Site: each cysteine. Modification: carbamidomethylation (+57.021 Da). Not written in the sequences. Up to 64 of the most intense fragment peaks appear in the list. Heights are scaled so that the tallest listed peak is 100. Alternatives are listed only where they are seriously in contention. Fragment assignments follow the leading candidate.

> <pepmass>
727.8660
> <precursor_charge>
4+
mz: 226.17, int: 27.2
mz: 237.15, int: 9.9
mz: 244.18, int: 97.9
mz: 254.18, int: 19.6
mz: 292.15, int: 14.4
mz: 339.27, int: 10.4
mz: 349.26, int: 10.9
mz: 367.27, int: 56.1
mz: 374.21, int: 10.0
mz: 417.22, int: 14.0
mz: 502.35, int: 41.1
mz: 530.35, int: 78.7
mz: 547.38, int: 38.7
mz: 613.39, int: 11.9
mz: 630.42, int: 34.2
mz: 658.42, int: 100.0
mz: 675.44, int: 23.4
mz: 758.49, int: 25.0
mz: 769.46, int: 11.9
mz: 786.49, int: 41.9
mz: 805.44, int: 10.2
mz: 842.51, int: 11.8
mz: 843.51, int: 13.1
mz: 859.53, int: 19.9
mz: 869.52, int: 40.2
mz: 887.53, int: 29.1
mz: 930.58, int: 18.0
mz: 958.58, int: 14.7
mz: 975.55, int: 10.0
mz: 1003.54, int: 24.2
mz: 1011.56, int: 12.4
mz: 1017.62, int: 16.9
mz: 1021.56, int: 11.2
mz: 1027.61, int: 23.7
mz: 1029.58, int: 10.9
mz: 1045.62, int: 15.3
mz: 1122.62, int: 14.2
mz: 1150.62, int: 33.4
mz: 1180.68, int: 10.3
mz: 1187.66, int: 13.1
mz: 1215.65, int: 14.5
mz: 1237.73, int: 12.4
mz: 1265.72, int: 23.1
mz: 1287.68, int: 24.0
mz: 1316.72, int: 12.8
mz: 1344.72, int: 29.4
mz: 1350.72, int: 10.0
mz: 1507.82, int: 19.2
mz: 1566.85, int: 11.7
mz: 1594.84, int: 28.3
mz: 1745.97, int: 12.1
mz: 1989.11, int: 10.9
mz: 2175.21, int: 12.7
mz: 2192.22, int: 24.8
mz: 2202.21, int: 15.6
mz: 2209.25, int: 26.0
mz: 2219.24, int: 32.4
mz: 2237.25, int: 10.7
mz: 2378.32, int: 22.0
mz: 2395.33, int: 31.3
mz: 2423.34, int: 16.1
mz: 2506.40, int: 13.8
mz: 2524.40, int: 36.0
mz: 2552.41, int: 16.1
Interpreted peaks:
226.17: a2+ or y2-H2O+
237.15: b2-NH3+
244.18: y2+
254.18: b2+
339.27: a3+ or y3-H2O+
349.26: b3-H2O+
367.27: b3+
530.35: b4+
630.42: a5+
658.42: b5+
758.49: a6+
769.46: b6-NH3+
786.49: b6+
859.53: a7+
869.52: b7-H2O+
887.53: b7+
930.58: b16++ or a8+
958.58: b8+
1011.56: y17++
1017.62: a9+
1027.61: b9-H2O+
1045.62: b9+
1180.68: a10+
1237.73: a11+
1265.72: b11+
1989.11: b17+
2237.25: b19+
2423.34: b20+
Putative IDs:
#1 RPIYQQTASYGHFGRPEFTWEIPK [almost certain]
Elemental formula: C136H194N36O36
Theoretical neutral mass: 2907.4456 Da
Share of listed intensity explained: 53%
Backbone bonds with an ion: 13 of 23
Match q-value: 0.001
Protein match: S-adenosylmethionine synthase (MAT1A, A0A671YP32)
Protein positions: 368-391
Observed mass: 2907.435 Da
Order not shown by the fragments: R1-P2, Y10-G11, H12-E17, F18-T19, E21-I22, P23-K24

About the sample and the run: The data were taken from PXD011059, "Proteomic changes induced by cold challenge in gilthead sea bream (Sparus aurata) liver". Species of origin: Sparus aurata. Sample details: material: liver (pool of three fish); time: t0 (start, 18 °C); medium: experimental feed formulation; setting: recirculating aquaculture system tanks; extract: urea/thiourea/CHAPS protein extract, filter-aided tryptic digest. Proteolysis: trypsin. The spectra were recorded on Q-Tof Ultima. Low-resolution MS/MS; allow 0.5 m/z on fragment masses.